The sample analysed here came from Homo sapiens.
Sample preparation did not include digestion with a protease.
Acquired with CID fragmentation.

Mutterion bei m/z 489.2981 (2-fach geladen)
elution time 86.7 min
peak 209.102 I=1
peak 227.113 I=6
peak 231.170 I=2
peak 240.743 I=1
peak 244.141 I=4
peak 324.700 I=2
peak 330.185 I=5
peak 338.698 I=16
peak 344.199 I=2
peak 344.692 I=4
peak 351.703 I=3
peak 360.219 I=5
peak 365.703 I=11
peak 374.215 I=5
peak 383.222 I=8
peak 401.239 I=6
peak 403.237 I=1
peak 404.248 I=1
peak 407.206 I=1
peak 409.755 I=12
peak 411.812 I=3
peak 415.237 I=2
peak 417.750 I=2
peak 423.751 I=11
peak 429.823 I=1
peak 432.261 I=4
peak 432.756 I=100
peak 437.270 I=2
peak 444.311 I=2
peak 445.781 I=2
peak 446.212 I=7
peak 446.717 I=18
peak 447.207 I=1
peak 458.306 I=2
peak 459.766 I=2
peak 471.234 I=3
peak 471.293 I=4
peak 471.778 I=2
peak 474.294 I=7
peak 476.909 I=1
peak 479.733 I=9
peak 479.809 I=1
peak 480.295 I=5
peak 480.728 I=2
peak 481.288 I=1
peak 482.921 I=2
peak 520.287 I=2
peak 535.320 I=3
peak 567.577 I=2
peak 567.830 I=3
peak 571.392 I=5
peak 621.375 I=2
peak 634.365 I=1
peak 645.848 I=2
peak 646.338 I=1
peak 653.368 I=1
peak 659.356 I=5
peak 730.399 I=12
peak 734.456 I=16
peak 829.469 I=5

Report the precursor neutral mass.
In daltons, 976.582, from (m/z − 1.00728) × 2.

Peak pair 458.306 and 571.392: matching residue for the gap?
The gap is 113.086, which matches leucine or isoleucine (L/I), residue mass 113.084.

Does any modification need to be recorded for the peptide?
None.

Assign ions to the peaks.
231.170 is y2 +VL; 458.306 is y4 +RA; 571.392 is y5 +L; 734.456 is y6 +Y; 445.781 is y7^2 +R; 244.141 is b2 +SR; 407.206 is b3 +Y; 520.287 is b4 +L; 338.698 is b5^2 +R; 374.215 is b6^2 +A; 423.751 is b7^2 +V; 437.270 is y7-NH3^2; 227.113 is b2-NH3; 659.356 is b5-NH3; 330.185 is b5-NH3^2; 730.399 is b6-NH3; 365.703 is b6-NH3^2; 829.469 is b7-NH3; 415.237 is b7-NH3^2; 480.295 is p-H2O^2

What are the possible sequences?
SRYLRAVL - 0.99

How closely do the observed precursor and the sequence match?
-0.2 ppm, based on a calculated m/z of 489.2982.

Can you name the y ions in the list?
y2, y4, y5, y6 and y7.